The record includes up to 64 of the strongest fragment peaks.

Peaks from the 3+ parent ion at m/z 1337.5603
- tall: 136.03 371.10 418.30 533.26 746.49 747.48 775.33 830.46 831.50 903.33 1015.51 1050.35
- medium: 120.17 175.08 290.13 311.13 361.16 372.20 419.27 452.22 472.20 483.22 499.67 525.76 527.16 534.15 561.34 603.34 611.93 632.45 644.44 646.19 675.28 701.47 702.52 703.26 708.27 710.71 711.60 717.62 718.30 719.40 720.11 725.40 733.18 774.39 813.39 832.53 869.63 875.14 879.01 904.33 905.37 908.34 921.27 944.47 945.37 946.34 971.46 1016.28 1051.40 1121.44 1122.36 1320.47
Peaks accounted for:
ion	m/z
y(7)	830.46
y(3)	418.30
immonium Y	136.03
b(3)	371.10
b(8)	903.33
y(9)	1015.51
y(13)++	775.33
b(9)	1050.35
y(4)	533.26
b(8) iso1	904.33
y(6)	733.18
b(7)	774.39
b(11)++	611.93
b(9) iso1	1051.40
y(3) iso1	419.27
b(6)	703.26
b(4)	472.20
b(10)	1121.44
b(8)++	452.22
a(6)	675.28
y(7)-NH3	813.39
immonium F	120.17
y(8)	944.47
b(10)++	561.34
y(5)	646.19
y(16)++	971.46
b(13)++	720.11
b(5)	632.45
b(12)-NH3	1320.47
b(3) iso1	372.20
b(9)++	525.76
Sequence: RVDTC(cam)AAEFATDTAYM(ox)YSTYEDEC(cam)EANPSIDRDK
Conf.: high, 99%
Lower-ranked matches: none
PTMs: carbamidomethylation on C5, oxidation on M16 and carbamidomethylation on C24
Molecular formula: C166H248N44O66S3
Intensity explained: 54%
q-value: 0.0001
Precursor neutral mass: 4009.659 Da
Residues the ladder does not order: R1-D3, D12-T13, A14-S18, T19-E21, D22-E25, R32-K34

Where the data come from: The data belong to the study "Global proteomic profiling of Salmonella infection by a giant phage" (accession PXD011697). Taxon: Salmonella phage SPN3US. Experimental condition: material: cells; medium: M9CA medium with glucose. Peptides were produced with trypsin as the protease. The mass spectrometer used for acquisition was Orbitrap Fusion Lumos. Expect fragment mass errors of up to 0.5 m/z.